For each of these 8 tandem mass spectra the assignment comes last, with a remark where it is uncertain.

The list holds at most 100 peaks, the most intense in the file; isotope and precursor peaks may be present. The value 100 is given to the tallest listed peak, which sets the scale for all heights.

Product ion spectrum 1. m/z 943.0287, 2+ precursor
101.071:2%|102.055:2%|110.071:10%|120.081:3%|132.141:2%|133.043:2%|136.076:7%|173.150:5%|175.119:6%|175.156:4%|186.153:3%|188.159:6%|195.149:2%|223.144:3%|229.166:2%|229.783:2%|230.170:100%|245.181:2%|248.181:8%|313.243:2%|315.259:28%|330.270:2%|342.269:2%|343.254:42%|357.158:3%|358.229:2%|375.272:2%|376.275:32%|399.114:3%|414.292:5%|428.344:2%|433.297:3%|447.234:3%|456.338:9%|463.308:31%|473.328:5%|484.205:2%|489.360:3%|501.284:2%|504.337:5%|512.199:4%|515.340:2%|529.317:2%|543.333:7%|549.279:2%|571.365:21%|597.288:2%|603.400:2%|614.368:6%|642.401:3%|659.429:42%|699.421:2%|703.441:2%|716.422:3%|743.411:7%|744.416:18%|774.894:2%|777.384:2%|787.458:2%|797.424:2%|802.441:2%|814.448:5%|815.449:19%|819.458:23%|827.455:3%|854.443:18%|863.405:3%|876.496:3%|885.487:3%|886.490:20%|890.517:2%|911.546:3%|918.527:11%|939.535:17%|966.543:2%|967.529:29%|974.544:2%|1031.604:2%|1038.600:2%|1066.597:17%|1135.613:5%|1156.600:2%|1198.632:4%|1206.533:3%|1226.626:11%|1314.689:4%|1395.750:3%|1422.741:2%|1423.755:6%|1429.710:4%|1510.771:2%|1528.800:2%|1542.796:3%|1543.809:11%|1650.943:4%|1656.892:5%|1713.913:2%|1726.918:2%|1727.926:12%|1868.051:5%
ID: [TMT6plex]-IIDD[Dehydrated]EGIVC[Carbamidomethyl]PVSK[TMT6plex]
Probability correct: 0.65
Could also be: [TMT6plex]-IIDDE[Dehydrated]GIVC[Carbamidomethyl]PVSK[TMT6plex] (0.25)
Positional isomers that this scan does not fully resolve.
From protein: Glycine--tRNA ligase (glyQS, P67034) | Measured neutral mass: 1884.043 Da
Annotated peaks (top candidate):
y1	376.275
y2	463.308
y4	659.429
y5	819.458
y6	918.527
y7	1031.604
y10	1314.689
y11	1429.710
y12	1542.796
b1	343.254
b2	456.338
b3	571.365
b5	797.424
b6	854.443
b7	967.529
b8	1066.597
b9	1226.626
b11	1422.741
y4-17	642.401
a1	315.259
a2	428.344
a7	939.535
a8	1038.600
a9	1198.632
internal-VC[Carbamidomethyl]P	357.158
internal-DD[Dehydrated]EG	399.114
imm E	102.055
imm C(cam)	133.043
intact tag	230.170

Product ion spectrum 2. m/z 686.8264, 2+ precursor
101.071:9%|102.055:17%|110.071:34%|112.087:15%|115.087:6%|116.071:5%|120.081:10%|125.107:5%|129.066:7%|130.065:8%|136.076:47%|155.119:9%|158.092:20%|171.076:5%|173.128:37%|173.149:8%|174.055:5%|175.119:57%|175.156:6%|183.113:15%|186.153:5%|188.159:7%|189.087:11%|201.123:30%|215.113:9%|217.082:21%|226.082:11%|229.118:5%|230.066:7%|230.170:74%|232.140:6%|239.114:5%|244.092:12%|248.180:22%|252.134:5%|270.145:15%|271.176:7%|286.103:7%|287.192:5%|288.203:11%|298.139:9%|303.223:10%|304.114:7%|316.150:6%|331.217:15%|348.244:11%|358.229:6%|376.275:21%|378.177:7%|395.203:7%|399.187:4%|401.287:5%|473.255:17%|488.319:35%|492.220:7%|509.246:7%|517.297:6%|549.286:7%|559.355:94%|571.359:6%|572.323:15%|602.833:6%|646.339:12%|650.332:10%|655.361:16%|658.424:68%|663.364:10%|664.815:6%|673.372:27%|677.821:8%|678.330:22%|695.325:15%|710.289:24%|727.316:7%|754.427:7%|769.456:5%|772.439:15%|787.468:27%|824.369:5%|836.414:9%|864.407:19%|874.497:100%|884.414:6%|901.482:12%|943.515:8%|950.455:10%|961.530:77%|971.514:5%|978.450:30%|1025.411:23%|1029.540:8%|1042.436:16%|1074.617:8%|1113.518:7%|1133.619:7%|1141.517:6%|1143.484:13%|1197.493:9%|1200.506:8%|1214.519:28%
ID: [TMT6plex]-TW[Dioxidation]EWNYGR
Probability correct: 0.75
Could also be: [TMT6plex]-TWEW[Dioxidation]NYGR (0.15)
Positional isomers that this scan does not fully resolve.
Measured neutral mass: 1371.638 Da
Annotated peaks (top candidate):
y1	175.119
y2	232.140
y3	395.203
y4	509.246
y5	695.325
y6	824.369
y7	1042.436
b1	331.217
b2	549.286
b3	678.330
b4	864.407
b5	978.450
b6	1141.517
y1-17	158.092
y2-17	215.113
y3-17	378.177
y4-17	492.220
y7-17	1025.411
a1	303.223
a3	650.332
a4	836.414
a5	950.455
a6	1113.518
precursor-18^2	677.821
imm E	102.055
imm R-17	112.087
imm Y	136.076
intact tag	230.170

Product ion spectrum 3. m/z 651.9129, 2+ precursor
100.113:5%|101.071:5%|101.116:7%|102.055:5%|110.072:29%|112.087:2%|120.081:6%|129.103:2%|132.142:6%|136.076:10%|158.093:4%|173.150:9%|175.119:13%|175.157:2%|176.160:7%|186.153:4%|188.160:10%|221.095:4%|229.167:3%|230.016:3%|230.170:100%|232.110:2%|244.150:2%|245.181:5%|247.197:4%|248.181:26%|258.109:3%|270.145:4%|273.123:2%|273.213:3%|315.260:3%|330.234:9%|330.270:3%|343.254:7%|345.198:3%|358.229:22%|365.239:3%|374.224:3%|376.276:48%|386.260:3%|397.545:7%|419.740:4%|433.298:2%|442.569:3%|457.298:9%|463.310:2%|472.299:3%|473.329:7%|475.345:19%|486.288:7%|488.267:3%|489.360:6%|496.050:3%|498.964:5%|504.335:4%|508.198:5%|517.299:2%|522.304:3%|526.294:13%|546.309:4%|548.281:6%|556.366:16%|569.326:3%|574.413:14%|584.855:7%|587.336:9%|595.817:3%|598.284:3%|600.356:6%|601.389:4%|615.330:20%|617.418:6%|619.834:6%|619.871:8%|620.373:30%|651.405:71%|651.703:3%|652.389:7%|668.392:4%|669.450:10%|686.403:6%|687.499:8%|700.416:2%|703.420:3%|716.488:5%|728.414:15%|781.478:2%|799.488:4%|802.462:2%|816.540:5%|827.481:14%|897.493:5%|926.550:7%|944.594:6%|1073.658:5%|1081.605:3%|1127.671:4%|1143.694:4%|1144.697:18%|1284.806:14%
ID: [TMT6plex]-QQEIVVK[TMT6plex] picked at isotope +1
Probability correct: 0.99
Bonds covered: 6 of 6 | Measured neutral mass: 1301.811 Da (M+1 peak)
Annotated peaks:
y1	376.276
y2	475.345
y3	574.413
y4	687.499
y5	816.540
y6	944.594
b1	358.229
b2	486.288
b3	615.330
b4	728.414
b5	827.481
b6	926.550
a1	330.234
a3	587.336
a4	700.416
a5	799.488
imm Q	101.071
imm E	102.055
intact tag	230.170

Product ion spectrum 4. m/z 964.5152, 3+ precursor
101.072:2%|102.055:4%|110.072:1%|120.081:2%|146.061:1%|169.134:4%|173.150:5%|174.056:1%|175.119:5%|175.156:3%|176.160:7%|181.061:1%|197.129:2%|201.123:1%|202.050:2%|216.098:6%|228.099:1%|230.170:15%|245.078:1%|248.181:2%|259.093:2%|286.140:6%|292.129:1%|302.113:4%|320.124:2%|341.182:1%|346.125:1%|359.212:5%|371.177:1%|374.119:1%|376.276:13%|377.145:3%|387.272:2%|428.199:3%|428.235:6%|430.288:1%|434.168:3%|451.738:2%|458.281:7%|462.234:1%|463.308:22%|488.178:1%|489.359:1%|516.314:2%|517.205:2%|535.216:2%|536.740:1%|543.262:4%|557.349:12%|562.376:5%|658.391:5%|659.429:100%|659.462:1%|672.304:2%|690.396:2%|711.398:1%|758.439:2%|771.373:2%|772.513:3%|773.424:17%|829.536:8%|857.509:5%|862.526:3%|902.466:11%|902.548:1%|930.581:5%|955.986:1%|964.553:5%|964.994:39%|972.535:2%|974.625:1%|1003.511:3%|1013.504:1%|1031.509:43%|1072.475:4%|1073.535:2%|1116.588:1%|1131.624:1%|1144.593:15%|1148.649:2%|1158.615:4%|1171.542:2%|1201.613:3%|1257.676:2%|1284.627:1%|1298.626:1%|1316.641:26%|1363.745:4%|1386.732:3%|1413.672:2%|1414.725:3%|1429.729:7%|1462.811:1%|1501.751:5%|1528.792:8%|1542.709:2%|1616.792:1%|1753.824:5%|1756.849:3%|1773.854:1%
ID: [TMT6plex]-EVVTDEEIGDIVSQW[Dioxidation]TGIPVSK[TMT6plex]
Probability correct: 0.90
Mass error: +0.7 ppm | Bonds covered: 20 of 21 | From protein: Chaperone protein ClpB (clpB, Q99VB5) | Measured neutral mass: 2890.524 Da
Annotated peaks:
y1	376.276
y2	463.308
y3	562.376
y4	659.429
y5	772.513
y6	829.536
y7	930.581
y8	1148.649
y10	1363.745
y11	1462.811
b1	359.212
b2	458.281
b3	557.349
b4	658.391
b5	773.424
b6	902.466
b7	1031.509
b8	1144.593
b9	1201.613
b10	1316.641
b11	1429.729
b12	1528.792
y8-17	1131.624
b7-18	1013.504
b10-18	1298.626
a2	430.288
a7	1003.511
internal-PV-28	169.134
internal-PV	197.129
internal-VT	201.123
internal-SQ	216.098
internal-DE	245.078
internal-EE	259.093
internal-IGD	286.140
internal-W[Dioxidation]T-28	292.129
internal-W[Dioxidation]T-18	302.113
internal-W[Dioxidation]T	320.124
internal-TDE	346.125
internal-DEE	374.119
internal-W[Dioxidation]TG	377.145
internal-SQW[Dioxidation]	434.168
internal-SQW[Dioxidation]T	535.216
imm Q	101.072
imm E	102.055
intact tag	230.170

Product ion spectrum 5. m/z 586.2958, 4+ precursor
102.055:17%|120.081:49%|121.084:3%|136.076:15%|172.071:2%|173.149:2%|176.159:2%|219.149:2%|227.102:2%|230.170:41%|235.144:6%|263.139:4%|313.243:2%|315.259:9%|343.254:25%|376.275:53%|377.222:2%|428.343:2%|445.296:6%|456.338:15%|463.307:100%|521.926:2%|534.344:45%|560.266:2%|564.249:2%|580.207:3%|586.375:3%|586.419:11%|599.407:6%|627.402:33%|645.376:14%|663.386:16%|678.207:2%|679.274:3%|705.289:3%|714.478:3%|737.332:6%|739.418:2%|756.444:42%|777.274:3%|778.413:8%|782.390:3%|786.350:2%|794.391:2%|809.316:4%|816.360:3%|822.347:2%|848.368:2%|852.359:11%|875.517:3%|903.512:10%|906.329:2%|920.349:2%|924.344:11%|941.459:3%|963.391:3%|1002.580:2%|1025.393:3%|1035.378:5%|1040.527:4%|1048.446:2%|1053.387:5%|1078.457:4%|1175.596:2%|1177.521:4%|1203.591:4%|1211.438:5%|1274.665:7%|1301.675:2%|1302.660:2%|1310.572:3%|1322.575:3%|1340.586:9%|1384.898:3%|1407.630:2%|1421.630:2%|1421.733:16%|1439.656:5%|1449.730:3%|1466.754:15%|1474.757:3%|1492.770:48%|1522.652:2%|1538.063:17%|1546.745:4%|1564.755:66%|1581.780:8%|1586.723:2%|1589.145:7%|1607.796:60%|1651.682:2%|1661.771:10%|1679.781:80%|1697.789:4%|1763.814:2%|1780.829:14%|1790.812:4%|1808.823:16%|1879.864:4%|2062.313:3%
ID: none found
Measured neutral mass: 2341.154 Da

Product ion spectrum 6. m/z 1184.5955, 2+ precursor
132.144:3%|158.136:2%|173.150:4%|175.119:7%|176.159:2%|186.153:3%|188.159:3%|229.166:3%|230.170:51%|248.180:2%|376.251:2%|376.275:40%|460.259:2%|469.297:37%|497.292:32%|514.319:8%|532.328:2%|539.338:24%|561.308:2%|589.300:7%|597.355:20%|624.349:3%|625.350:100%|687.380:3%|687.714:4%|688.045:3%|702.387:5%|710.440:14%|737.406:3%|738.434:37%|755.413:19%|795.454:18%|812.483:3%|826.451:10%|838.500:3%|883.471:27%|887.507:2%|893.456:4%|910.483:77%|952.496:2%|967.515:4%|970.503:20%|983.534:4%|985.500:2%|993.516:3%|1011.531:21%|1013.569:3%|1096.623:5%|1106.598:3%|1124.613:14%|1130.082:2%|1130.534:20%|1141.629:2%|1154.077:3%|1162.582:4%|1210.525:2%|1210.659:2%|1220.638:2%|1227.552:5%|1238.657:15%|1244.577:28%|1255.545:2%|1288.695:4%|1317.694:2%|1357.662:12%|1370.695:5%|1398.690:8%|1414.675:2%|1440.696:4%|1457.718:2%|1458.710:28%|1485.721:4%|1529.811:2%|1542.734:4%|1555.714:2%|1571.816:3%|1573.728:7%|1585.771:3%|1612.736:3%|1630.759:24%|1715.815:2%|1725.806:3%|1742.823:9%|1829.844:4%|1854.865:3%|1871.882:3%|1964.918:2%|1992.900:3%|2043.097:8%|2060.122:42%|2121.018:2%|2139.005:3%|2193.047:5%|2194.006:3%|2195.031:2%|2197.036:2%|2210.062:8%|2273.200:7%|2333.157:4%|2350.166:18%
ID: [TMT6plex]-N[Ammonia-loss]GLQLGDTLNC[Carbamidomethyl]SGAESYK[TMT6plex]
Probability correct: 0.70
Could also be: anything else (0.30)
Measured neutral mass: 2367.176 Da
Annotated peaks:
y1	376.275
y2	539.338
y4	755.413
y5	826.451
y6	883.471
y7	970.503
y8	1130.534
y9	1244.577
y10	1357.662
y11	1458.710
y12	1573.728
y13	1630.759
b3	497.292
b4	625.350
b5	738.434
b6	795.454
b7	910.483
b8	1011.531
b9	1124.613
b10	1238.657
b11	1398.690
b12	1485.721
b13	1542.734
b15	1742.823
b16	1829.844
b17	1992.900
y4-18	737.406
y7-18	952.496
y9-17	1227.552
y11-18	1440.696
y12-18	1555.714
y13-18	1612.736
y15-17	1854.865
b7-17	893.456
b8-18	993.516
b9-18	1106.598
b10-18	1220.638
b15-17	1725.806
a3	469.297
a4	597.355
a5	710.440
a8	983.534
a9	1096.623
a10	1210.659
a11	1370.695
a12	1457.718
a17	1964.918
intact tag	230.170

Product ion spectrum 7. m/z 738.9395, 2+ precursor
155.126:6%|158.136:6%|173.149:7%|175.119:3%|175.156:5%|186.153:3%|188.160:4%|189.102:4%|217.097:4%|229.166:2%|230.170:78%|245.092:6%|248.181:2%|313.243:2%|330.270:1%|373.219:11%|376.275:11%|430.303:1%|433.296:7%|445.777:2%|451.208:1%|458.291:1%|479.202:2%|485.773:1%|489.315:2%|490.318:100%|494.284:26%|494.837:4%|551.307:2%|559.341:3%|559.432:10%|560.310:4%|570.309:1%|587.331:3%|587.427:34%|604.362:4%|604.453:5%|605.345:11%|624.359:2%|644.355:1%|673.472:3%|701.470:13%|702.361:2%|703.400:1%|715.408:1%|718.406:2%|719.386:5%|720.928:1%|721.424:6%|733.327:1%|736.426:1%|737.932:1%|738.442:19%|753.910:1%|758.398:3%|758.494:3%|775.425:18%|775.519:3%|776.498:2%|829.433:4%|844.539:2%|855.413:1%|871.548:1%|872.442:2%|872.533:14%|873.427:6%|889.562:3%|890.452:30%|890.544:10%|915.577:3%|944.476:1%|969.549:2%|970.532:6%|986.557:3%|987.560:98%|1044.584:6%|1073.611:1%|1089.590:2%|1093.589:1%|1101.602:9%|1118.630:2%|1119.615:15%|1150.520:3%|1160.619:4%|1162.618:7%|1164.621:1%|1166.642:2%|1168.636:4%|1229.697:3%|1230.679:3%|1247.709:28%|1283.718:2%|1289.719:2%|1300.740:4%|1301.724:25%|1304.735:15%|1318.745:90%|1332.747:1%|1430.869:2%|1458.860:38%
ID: [TMT6plex]-K[TMT6plex]NGNN[Deamidated]GGK[TMT6plex]
Probability correct: 0.99
Mass error: -1.4 ppm | Bonds covered: 7 of 7 | Measured neutral mass: 1475.864 Da
Annotated peaks:
y1	376.275
y2	433.296
y3	490.318
y4	605.345
y5	719.386
y7	890.452
b1	587.427
b2	701.470
b3	758.494
b4	872.533
b5	987.560
b5^2	494.284
b6	1044.584
b7	1101.602
b7^2	551.307
y4-18	587.331
y5-17	702.361
y7-17	873.427
b5-18	969.549
b5-17	970.532
b5-17^2	485.773
a1	559.432
a2	673.472
a4	844.539
a7	1073.611
intact tag	230.170

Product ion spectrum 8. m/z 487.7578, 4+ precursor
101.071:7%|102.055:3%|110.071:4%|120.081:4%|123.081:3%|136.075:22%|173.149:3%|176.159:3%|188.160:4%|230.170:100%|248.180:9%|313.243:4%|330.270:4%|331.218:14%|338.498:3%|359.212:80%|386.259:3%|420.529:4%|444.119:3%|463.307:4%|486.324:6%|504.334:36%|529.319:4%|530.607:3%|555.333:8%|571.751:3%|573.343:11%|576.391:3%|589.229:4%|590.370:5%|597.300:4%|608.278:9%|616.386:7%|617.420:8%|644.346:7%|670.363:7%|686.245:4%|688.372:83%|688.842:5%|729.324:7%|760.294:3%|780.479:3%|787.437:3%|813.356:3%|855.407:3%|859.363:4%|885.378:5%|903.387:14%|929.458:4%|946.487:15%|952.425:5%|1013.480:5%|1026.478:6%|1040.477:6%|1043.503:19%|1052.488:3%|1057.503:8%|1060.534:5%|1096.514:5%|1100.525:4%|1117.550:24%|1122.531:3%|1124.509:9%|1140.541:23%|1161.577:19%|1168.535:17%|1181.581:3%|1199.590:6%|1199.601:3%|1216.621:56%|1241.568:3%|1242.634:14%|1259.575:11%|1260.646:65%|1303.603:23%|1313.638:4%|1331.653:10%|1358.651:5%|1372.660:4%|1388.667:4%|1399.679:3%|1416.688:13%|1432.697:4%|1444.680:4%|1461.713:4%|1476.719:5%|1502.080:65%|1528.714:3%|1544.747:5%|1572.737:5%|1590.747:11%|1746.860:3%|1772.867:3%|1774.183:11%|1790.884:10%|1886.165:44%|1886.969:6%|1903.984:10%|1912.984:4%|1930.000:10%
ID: no peptide assigned
Measured neutral mass: 1947.002 Da

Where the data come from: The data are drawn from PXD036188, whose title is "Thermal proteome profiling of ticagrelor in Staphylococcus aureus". Organism: Staphylococcus aureus. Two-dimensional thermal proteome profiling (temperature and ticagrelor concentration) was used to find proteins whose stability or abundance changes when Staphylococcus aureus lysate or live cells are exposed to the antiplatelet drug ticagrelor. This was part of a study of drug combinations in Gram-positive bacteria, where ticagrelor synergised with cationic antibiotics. Cells or lysate treated with ticagrelor doses, heated across a temperature range; soluble protein collected, processed by modified SP3, trypsin-digested, TMT-labelled, analysed by shotgun LC-MS/MS on a Q Exactive Orbitrap. The digest was prepared with trypsin. MS instrument: Q Exactive.